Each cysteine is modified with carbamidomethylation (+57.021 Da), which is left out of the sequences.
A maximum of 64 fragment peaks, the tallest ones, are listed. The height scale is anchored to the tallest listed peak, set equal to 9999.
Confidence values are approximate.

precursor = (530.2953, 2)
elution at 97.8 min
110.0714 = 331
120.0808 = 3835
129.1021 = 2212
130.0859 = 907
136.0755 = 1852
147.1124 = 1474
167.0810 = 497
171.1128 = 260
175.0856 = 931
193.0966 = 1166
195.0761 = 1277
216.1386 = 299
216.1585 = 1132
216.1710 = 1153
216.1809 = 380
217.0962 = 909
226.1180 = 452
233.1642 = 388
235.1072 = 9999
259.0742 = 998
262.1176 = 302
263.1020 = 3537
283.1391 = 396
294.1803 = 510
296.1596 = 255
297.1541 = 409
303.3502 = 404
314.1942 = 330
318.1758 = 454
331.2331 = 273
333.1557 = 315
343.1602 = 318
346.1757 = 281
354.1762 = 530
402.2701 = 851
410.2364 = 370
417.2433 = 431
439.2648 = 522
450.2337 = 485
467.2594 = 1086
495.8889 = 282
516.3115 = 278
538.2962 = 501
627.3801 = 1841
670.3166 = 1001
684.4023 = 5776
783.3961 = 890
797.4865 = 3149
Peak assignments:
a2: 235.11
y7: 684.40
F immonium: 120.08
b2: 263.10
y8: 797.49
y1-18: 129.10
y6: 627.38
y1: 147.11
y1-17: 130.09
y4: 402.27
int. GPQA: 354.18
int. PQ: 226.12
int. PQA: 297.15
int. GPQ: 283.14
int. PQAL: 410.24
y6^2: 314.19
y3: 331.23
int. LG: 171.11
Proposed peptide: DFLGPQALAK
Conf.: firm, 99%
Calculated mass: 1058.5760 Da
Error: +0.0 ppm
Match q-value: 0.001
Protein: Fumarate reductase iron-sulfur subunit (NAMH_1052, B9L9Z3)
Protein positions: 169-178
Precursor neutral mass: 1058.576 Da
Stretches of unproven order: D1-F2, P5-Q6, L8-A9

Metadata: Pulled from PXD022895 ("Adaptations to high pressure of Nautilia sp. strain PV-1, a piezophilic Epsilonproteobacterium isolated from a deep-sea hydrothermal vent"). This one is from Nautilia sp. PV-1. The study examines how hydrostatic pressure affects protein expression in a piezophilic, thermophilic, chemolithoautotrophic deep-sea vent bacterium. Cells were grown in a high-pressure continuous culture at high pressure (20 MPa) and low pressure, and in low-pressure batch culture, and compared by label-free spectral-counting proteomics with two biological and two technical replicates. Sample conditions: strain: PV-1; material: cells; genome: NZ_CP026530. Proteins were proteolysed with trypsin. Instrument | Q Exactive HF.